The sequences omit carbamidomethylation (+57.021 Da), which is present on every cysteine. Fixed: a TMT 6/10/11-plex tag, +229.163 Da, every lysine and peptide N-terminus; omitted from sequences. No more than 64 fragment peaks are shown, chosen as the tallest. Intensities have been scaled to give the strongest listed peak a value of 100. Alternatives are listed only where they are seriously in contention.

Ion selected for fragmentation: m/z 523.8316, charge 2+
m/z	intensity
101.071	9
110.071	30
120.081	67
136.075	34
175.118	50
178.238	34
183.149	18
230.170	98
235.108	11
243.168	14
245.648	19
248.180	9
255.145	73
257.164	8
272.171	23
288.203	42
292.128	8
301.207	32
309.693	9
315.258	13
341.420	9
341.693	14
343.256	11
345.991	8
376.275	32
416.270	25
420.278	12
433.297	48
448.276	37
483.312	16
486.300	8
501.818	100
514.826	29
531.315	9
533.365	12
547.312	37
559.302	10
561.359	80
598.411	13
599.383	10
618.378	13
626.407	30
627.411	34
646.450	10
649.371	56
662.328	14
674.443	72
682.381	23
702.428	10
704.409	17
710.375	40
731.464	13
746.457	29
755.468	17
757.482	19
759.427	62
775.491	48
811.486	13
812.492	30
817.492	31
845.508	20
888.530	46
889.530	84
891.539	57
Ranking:
1. AFLLTPR	moderate, 80%
2. something else	very weak, 20%
Fragment assignments: 120.081: imm(F); 175.118: y1; 230.170: intact tag; 255.145: y2-NH3; 272.171: y2; 301.207: b1; 420.278: a2; 448.276: b2; 486.300: y4; 514.826: precursor-H2O++; 533.365: a3; 561.359: b3; 599.383: y5; 646.450: a4; 674.443: b4; 746.457: y6; 757.482: b5-H2O; 775.491: b5

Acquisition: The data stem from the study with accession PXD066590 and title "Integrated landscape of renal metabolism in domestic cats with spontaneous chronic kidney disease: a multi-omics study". Taxon: Felis catus. Sample details: material: kidney medulla. Proteolysis was carried out with trypsin. The instrument in this experiment was Orbitrap Fusion Lumos.